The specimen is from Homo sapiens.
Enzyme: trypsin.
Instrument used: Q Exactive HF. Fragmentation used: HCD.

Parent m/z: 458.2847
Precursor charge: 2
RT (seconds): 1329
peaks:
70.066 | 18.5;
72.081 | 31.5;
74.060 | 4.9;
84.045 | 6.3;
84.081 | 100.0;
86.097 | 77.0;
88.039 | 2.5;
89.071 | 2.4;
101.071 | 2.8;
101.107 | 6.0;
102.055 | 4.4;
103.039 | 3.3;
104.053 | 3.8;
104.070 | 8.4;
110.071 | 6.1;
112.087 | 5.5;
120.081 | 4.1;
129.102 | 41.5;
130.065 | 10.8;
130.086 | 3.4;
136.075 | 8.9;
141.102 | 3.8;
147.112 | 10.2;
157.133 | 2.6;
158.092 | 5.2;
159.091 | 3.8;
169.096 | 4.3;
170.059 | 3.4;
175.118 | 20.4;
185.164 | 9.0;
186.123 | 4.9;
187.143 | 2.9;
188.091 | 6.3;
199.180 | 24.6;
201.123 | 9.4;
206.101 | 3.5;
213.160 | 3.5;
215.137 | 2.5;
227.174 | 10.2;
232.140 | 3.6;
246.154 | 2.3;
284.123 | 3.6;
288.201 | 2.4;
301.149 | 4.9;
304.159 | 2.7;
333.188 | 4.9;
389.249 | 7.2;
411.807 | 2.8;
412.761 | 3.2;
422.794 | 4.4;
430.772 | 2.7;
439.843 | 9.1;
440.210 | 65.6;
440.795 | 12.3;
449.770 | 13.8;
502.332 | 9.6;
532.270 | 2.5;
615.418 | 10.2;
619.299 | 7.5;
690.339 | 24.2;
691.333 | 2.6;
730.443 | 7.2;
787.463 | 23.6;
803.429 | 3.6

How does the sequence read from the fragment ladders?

The precursor m/z of 458.2847 at charge 2+ translates to a neutral mass of 914.555 Da.

With water plus a proton (19.018) as the starting point, the y ladder from the C-terminus reads:
y1 175.118: +156.100 = R
y2 288.201: +113.083 = L/I
y3 389.249: +101.048 = T
y4 502.332: +113.083 = L/I
y5 615.418: +113.086 = L/I
y6 730.443: +115.025 = D
y7 787.463: +57.020 = G
MH+ minus the last y ion: 128.10 = K

b ladder, read from the N-terminal end, beginning with a proton (1.007):
b2 186.123: +185.116 = a gap that may be G + K (this step gives no order)
b3 301.149: +115.026 = D

The spectrum is assigned to KGDIITIR, calculated mass 914.555 Da. The mass differences alone cannot distinguish L from I.

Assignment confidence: confident, 99%
Ion assignments: 74.060: T immonium, 84.081: K-NH3 immonium, 86.097: L/I immonium, 88.039: D immonium, 101.107: a1+, 112.087: R-NH3 immonium, 158.092: y1-NH3+, 169.096: b2-NH3+, 175.118: y1+, 186.123: b2+, 284.123: b3-NH3+, 288.201: y2+, 301.149: b3+, 389.249: y3+, 449.770: precursor-NH3++, 502.332: y4+, 615.418: y5+, 730.443: y6+, 787.463: y7+